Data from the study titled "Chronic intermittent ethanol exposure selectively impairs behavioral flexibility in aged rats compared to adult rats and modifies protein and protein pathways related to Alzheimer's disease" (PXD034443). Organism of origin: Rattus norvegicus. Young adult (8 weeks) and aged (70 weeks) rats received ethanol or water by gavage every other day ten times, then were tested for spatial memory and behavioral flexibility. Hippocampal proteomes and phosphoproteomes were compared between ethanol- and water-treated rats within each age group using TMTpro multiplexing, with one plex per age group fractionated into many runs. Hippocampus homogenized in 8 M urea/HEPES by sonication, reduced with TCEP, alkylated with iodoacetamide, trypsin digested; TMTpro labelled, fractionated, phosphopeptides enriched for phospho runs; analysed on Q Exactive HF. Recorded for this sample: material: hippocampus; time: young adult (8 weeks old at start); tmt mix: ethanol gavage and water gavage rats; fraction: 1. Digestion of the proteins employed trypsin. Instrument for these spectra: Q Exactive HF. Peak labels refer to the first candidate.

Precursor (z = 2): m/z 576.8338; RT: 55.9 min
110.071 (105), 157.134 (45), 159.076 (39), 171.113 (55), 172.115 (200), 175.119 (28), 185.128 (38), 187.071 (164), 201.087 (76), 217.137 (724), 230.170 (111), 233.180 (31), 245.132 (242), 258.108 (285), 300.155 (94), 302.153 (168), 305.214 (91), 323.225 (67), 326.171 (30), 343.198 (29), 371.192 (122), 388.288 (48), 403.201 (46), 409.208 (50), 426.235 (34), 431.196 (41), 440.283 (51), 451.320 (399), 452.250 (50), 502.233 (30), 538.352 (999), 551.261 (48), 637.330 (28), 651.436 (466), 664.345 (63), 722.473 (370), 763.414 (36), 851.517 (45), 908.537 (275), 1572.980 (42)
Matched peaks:
538.35  y2
217.14  a2
651.44  y3
451.32  y1
722.47  y4
258.11  int. GEA
908.54  y6
245.13  b2
302.15  b3
187.07  int. GE
371.19  int. LGEA
300.16  int. LGE
305.21  tag ion
201.09  int. EA
171.11  int. LG
403.20  a4
157.13  int. AL-CO
851.52  y5
431.20  b4
159.08  int. GE-CO
185.13  int. AL
502.23  b5
Best hit: MLGEALSK(tmtpro) (0.99)
Elemental formula: C44[13C]7H90N10[15N]2O15S
Monoisotopic mass: 1151.6545 Da
Mass error: -1.2 ppm
Intensity explained: 82%
Organism: Rattus norvegicus